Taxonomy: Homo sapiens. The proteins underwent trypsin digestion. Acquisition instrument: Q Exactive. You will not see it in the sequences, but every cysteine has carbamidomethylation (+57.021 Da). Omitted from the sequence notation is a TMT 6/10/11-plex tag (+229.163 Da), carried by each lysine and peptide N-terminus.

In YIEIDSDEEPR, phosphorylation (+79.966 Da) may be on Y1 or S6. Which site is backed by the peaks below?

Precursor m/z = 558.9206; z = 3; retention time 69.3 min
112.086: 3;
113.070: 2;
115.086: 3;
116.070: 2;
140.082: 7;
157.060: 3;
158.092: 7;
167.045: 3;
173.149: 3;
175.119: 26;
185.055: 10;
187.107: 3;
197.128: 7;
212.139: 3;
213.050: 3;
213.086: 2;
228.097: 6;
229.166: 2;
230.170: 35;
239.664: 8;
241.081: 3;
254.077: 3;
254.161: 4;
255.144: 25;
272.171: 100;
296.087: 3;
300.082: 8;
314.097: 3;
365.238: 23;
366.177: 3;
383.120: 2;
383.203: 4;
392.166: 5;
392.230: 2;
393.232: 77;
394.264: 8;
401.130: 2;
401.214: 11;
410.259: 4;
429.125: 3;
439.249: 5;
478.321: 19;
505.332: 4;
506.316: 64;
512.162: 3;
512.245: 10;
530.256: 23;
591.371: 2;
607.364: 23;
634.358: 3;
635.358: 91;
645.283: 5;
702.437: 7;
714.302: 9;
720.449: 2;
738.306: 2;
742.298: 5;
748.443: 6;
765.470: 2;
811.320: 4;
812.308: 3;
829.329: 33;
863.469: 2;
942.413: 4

Site: S6. Peptide: YIEIDS(+79.97)DEEPR. It is S6, and not Y1, that fits b1 at 393.232, b2 at 506.316 and b3 at 635.358.

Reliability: 99%
Peak assignments: [(175.119, "y1"), (272.171, "y2"), (401.214, "y3"), (530.256, "y4"), (645.283, "y5"), (393.232, "b1"), (506.316, "b2"), (635.358, "b3"), (748.443, "b4"), (863.469, "b5"), (158.092, "y1-NH3"), (254.161, "y2-H2O"), (255.144, "y2-NH3"), (383.203, "y3-H2O"), (512.245, "y4-H2O"), (714.302, "y6-H3PO4"), (829.329, "y7-H3PO4"), (942.413, "y8-H3PO4"), (365.238, "a1"), (478.321, "a2"), (607.364, "a3"), (720.449, "a4"), (112.086, "imm. R-NH3"), (230.170, "intact tag")]